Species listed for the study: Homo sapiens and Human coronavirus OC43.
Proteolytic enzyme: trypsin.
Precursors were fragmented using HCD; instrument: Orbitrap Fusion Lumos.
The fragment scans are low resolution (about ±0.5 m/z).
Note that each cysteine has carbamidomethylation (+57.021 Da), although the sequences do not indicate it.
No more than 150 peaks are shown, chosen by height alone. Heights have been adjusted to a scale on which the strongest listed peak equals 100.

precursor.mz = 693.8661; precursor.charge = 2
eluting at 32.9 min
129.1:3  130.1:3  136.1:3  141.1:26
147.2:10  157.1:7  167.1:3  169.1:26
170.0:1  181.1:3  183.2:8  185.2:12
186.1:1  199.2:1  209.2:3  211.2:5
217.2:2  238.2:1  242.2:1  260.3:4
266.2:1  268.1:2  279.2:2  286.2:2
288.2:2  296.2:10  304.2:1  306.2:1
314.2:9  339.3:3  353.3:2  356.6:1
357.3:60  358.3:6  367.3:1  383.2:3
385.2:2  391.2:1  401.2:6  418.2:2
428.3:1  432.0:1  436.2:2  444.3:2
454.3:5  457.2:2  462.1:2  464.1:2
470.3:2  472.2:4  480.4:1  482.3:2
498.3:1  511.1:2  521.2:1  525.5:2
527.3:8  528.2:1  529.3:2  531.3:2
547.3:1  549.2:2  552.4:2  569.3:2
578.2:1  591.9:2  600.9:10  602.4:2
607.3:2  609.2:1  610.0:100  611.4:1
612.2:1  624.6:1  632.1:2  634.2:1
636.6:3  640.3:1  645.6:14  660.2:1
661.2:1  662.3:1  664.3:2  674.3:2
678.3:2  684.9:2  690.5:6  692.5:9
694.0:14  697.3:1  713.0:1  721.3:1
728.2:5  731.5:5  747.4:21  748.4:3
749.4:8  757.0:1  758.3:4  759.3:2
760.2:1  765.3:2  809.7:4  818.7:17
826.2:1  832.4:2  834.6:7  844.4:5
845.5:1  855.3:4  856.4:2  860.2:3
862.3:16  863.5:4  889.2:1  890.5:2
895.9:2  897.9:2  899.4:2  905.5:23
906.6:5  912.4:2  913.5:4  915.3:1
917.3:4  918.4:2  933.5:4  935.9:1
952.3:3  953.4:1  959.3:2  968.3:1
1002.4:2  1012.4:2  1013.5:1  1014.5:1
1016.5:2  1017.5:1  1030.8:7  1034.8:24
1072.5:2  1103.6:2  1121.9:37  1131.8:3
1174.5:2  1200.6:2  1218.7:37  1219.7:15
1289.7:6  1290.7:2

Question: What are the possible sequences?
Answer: PAPSESAGYGIPLK, probability 99%

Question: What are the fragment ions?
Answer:
- y1-H2O, 129.1
- y1-NH3, 130.1
- immonium Y, 136.1
- a2, 141.1
- y1, 147.2
- b2, 169.1
- y2, 260.3
- y3-H2O, 339.3
- y3, 357.3
- y3 isotope, 358.3
- a5, 454.3
- y4, 470.3
- b5, 482.3
- y5, 527.3
- y5 isotope, 528.2
- y12-H2O^2+, 600.9
- y12^2+, 610.0
- y13^2+, 645.6
- y6, 690.5
- y7, 747.4
- y7 isotope, 748.4
- y8, 818.7
- b10-H2O, 899.4
- y9, 905.5
- y9 isotope, 906.6
- b10, 917.3
- b10 isotope, 918.4
- y10, 1034.8
- y11-H2O, 1103.6
- y11, 1121.9
- y12, 1218.7
- y12 isotope, 1219.7
- y13, 1289.7
- y13 isotope, 1290.7

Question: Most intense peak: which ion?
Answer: That's y12^2+ at m/z 610.0, in other words the last 12 residues (PSESAGYGIPLK), charge 2+.

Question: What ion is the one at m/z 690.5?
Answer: The signal at m/z 690.5 corresponds to y6, namely the last 6 residues (YGIPLK), charge 1+.

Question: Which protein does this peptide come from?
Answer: Receptor expression-enhancing protein 3 (REEP3, Q6NUK4, Homo sapiens), residues 182 to 195.